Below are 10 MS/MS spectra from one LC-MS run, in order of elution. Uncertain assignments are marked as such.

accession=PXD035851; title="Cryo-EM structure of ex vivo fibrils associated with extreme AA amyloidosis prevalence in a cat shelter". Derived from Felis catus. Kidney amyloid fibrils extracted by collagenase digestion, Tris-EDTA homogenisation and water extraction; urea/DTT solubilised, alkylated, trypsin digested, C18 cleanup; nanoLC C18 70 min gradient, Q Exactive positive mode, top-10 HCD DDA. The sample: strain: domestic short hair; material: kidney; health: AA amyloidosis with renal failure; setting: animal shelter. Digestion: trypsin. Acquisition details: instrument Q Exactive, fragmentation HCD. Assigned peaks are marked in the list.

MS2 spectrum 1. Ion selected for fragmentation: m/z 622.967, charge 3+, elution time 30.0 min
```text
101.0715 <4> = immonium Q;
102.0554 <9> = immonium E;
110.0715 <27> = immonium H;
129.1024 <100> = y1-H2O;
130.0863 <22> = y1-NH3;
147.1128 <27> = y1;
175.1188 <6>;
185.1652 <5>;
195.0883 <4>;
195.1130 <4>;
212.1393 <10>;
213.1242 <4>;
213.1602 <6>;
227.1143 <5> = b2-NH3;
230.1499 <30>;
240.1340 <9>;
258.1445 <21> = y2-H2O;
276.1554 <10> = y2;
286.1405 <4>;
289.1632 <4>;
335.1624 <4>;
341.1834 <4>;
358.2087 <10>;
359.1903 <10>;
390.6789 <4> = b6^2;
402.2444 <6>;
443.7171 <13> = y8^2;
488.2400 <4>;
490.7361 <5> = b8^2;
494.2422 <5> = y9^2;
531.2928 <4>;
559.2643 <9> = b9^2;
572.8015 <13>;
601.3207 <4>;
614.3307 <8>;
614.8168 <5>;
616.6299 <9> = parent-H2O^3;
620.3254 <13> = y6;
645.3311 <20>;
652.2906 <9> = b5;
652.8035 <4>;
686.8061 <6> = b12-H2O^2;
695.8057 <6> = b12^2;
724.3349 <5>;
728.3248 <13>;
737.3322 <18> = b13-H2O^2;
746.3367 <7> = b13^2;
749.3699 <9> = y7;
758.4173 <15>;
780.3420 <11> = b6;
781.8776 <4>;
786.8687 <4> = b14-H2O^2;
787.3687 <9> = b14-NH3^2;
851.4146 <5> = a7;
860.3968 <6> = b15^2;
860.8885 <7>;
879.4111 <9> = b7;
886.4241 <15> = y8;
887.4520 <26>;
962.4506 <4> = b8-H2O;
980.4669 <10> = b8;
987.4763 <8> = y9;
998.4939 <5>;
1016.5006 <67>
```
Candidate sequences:
* SRFTC(cam)QVTHEGSTVEK selected as M+1 - 99%

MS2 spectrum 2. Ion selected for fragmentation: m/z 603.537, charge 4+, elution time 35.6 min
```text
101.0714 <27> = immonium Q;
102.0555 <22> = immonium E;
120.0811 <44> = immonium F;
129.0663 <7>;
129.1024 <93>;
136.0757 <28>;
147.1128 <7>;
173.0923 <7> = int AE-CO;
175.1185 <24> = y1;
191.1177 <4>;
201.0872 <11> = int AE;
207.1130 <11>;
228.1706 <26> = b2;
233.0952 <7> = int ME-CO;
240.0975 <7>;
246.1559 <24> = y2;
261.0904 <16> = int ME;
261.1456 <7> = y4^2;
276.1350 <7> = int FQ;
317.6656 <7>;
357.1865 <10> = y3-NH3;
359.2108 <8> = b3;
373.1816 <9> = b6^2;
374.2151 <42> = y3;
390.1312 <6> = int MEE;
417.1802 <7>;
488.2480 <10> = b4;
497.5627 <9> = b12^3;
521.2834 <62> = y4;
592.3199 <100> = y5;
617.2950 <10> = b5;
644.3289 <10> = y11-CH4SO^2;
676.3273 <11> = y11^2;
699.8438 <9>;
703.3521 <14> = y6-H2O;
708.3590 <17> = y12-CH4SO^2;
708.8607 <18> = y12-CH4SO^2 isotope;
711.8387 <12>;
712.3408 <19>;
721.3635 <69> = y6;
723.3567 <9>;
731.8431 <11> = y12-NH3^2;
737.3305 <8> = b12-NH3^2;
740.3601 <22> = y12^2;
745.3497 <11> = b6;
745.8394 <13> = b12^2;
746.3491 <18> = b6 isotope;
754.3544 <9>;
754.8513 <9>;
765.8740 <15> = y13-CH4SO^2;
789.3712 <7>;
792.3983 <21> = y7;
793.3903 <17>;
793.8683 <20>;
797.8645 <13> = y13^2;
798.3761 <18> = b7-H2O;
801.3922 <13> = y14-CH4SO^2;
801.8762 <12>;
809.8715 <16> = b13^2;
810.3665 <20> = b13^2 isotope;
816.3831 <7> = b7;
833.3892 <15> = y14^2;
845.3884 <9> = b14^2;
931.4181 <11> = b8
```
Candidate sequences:
* VKMEEQADQM(ox)RQQAEAFQAR selected as M+1 - 98%

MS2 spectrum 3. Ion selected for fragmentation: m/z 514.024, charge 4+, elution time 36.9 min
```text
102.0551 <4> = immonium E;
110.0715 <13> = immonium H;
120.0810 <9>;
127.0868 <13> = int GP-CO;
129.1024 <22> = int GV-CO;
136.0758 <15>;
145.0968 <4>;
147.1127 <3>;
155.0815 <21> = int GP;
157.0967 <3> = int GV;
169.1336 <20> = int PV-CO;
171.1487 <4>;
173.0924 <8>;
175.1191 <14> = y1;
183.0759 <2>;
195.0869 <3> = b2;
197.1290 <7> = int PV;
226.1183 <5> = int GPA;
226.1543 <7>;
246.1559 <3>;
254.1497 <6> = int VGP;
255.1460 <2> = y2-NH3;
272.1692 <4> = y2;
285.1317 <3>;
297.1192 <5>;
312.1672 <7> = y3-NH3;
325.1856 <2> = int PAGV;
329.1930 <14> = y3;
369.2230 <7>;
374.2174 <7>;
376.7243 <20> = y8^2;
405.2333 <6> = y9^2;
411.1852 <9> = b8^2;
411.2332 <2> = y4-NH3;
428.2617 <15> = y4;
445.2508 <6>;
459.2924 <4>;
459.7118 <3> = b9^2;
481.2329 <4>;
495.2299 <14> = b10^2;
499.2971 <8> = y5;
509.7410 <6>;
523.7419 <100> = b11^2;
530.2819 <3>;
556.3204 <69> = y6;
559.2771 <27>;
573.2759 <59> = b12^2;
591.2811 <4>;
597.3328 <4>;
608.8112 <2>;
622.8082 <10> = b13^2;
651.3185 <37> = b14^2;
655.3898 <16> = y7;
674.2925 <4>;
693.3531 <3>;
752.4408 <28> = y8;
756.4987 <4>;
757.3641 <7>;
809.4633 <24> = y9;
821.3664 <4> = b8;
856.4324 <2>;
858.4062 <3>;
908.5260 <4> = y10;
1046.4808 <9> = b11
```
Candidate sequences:
* HGNRGEP(ox)GPAGVVGPVGAVGPR - 65%

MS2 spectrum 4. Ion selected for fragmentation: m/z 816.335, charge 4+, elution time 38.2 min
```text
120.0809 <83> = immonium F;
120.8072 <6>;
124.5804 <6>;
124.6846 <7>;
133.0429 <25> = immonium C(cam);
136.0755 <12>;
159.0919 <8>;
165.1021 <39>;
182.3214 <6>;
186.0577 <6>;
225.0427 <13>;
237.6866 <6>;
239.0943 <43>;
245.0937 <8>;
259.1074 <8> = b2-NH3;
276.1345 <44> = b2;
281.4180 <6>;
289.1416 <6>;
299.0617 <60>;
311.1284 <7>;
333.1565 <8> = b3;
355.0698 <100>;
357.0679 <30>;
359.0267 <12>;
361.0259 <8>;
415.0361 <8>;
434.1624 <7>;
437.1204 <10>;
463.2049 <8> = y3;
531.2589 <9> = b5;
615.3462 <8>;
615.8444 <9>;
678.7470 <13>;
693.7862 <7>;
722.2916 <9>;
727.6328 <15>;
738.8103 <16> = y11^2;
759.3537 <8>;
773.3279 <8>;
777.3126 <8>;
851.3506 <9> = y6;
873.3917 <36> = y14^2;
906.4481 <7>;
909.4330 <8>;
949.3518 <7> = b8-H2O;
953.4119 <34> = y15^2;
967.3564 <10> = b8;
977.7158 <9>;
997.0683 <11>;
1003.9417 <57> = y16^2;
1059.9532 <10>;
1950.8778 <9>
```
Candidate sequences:
* FQGPTC(cam)EM(ox)C(cam)QTC(cam)LGVC(cam)AEHKEC(cam)VQC(cam)R selected as M+1 - 75%
* FQGP(ox)TC(cam)EMC(cam)QTC(cam)LGVC(cam)AEHKEC(cam)VQC(cam)R selected as M+1 - 15%
Positional isomers that this scan does not fully resolve.

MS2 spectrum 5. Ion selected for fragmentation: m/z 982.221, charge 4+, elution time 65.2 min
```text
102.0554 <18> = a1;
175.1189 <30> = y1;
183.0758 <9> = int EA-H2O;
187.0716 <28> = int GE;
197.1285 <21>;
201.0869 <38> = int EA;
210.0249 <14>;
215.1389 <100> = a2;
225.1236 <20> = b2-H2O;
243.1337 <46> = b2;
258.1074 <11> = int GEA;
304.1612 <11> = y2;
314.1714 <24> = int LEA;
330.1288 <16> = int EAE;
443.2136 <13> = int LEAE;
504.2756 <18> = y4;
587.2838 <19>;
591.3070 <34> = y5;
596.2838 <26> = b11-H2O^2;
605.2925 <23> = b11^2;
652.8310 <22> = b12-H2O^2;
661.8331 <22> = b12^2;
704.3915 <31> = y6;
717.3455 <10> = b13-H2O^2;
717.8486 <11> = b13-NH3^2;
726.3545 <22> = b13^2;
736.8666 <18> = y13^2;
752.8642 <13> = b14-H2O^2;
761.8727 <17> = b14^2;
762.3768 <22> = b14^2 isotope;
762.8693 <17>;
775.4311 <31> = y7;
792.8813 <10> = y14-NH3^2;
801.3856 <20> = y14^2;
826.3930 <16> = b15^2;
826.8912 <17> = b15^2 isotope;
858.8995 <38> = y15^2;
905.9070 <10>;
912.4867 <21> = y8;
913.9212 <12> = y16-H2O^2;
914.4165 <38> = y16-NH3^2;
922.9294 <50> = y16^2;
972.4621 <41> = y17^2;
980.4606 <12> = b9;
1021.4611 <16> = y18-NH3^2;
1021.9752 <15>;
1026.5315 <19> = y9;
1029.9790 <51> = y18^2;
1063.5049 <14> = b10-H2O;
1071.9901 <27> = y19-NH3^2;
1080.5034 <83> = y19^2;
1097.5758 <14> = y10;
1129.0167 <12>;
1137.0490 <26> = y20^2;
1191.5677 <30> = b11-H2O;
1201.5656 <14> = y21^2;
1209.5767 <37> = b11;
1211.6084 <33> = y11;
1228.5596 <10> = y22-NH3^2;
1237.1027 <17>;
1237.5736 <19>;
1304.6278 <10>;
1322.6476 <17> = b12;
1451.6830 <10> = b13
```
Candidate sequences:
* EIGEATEHLTQLEAELTDVQDENFNANHALSSLER selected as M+2 - 99%

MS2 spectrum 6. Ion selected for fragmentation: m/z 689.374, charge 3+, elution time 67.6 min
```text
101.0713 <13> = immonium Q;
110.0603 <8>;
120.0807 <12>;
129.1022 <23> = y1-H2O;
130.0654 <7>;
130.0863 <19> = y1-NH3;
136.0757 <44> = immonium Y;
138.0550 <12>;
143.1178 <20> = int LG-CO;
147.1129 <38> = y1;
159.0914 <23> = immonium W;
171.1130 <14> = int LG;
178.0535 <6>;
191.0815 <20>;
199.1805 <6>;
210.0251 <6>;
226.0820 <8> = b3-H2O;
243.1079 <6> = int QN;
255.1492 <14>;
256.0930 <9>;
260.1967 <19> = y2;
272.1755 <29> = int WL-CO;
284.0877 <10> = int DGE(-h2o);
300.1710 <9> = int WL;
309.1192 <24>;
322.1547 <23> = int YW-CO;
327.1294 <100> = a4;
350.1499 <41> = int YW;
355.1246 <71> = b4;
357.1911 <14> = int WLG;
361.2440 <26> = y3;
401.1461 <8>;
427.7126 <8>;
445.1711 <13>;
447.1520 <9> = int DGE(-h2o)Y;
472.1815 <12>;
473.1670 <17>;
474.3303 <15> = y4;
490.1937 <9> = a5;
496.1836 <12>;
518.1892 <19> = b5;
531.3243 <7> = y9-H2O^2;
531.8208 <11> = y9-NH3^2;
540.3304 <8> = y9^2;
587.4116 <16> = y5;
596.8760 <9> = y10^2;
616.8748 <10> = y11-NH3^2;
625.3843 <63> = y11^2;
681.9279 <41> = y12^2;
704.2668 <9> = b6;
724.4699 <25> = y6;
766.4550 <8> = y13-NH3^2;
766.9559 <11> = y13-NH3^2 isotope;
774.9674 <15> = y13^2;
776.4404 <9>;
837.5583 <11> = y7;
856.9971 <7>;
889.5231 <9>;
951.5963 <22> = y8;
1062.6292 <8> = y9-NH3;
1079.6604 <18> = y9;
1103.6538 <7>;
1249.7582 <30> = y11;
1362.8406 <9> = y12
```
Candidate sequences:
* ADGE(-h2o)YWLGLQNLHLLTLK - 45%
* AD(-h2o)GEYWLGLQNLHLLTLK - 35%
Positional isomers that this scan does not fully resolve.

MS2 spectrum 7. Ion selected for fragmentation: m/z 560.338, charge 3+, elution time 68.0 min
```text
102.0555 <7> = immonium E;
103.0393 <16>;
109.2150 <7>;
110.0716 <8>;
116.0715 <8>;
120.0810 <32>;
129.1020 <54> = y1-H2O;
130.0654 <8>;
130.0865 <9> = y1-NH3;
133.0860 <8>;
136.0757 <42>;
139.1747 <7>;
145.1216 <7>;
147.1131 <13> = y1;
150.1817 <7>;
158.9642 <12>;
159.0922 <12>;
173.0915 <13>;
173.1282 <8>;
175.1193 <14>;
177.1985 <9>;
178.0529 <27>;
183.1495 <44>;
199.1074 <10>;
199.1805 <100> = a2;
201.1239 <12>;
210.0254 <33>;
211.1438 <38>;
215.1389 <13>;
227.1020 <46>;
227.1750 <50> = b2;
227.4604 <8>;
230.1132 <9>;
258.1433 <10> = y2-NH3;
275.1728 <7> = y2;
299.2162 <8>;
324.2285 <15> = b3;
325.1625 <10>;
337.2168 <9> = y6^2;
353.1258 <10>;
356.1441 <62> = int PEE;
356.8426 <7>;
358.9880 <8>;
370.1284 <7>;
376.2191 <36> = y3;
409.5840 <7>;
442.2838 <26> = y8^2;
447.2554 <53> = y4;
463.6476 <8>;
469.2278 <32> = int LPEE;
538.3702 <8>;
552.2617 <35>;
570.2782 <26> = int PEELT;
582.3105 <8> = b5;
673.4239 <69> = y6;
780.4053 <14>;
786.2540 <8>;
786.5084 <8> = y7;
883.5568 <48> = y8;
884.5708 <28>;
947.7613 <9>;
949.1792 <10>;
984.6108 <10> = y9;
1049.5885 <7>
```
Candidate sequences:
* LLPEELTPLILATQK - 99%

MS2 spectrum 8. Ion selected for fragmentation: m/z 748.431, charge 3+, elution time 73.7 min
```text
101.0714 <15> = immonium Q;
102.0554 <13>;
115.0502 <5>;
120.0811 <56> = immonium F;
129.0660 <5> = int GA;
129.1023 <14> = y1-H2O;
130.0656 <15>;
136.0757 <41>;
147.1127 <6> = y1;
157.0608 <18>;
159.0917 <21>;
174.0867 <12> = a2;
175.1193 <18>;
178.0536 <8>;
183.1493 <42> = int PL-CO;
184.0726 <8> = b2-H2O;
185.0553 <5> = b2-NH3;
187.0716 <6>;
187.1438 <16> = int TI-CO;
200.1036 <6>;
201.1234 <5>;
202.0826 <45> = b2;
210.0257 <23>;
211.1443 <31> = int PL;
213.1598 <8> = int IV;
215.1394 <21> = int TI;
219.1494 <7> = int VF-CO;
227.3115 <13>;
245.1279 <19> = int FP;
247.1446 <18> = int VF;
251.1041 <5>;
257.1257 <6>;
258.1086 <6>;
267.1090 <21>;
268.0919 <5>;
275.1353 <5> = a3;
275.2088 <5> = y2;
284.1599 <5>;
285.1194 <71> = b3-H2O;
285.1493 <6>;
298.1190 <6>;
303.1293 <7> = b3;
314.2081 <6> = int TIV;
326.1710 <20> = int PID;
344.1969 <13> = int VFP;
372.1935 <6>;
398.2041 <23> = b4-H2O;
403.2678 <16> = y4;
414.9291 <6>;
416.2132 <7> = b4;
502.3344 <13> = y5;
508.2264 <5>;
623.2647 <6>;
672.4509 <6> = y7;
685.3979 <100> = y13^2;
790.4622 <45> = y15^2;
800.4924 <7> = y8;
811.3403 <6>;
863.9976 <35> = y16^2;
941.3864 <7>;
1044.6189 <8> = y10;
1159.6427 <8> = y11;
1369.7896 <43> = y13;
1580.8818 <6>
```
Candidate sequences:
* NSTIVFPLPIDMLQGIVGAKK selected as M+2 - 99%

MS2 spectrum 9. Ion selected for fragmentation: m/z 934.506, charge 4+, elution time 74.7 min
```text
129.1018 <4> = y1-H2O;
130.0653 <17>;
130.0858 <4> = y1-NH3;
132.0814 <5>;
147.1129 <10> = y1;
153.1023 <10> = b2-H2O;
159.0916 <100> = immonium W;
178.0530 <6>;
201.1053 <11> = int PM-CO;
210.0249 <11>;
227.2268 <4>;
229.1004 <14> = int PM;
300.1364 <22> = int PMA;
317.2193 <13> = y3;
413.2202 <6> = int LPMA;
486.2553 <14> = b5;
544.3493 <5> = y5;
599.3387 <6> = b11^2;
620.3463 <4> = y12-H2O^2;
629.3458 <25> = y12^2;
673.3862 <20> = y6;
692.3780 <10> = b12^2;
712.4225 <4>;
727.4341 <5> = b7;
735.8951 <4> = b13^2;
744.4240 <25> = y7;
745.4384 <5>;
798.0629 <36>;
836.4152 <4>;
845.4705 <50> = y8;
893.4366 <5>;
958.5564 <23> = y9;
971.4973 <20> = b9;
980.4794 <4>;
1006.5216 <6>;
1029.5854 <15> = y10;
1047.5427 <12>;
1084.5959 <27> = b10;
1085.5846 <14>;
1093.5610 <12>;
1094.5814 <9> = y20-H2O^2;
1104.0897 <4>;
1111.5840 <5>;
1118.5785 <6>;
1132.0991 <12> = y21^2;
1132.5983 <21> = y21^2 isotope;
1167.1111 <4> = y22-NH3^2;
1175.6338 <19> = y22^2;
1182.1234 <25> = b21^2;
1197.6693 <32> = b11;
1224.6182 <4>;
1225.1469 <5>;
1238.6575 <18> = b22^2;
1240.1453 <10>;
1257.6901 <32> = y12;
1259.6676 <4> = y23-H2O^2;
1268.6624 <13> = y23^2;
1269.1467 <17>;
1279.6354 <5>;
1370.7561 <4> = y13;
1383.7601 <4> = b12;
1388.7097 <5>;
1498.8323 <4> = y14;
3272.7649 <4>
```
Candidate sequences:
* LGSDLKLEDILWSGLTDQHIQLPMAITAENLAVK selected as M+2 - 98%

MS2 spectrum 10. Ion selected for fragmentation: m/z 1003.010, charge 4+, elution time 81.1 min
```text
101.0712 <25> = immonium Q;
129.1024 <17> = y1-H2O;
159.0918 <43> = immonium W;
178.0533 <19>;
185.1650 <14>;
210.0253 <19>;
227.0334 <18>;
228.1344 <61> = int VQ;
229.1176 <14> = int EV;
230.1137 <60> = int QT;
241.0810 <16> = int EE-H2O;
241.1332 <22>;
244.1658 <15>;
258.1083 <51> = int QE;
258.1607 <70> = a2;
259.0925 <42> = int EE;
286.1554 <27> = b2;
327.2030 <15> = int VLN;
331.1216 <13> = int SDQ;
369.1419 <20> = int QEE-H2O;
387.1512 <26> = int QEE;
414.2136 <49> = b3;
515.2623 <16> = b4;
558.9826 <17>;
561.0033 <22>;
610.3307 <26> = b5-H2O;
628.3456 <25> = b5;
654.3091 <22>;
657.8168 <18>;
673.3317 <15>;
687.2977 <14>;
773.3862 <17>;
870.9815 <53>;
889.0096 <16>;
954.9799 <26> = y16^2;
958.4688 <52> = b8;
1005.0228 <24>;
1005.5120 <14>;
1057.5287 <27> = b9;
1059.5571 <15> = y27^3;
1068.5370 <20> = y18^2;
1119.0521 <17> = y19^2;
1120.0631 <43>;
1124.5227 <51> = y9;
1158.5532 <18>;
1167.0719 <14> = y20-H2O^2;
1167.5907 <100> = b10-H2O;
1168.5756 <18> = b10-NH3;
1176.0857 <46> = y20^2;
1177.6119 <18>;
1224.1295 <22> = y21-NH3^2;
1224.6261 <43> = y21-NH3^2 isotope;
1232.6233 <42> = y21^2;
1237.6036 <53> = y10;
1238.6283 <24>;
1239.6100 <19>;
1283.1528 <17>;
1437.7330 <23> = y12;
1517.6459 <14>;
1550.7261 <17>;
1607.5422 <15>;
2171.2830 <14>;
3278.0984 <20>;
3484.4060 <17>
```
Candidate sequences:
* WVQTLSDQVQEEVLNTQVTQELTVLMEETMKEVK selected as M+3 - 90%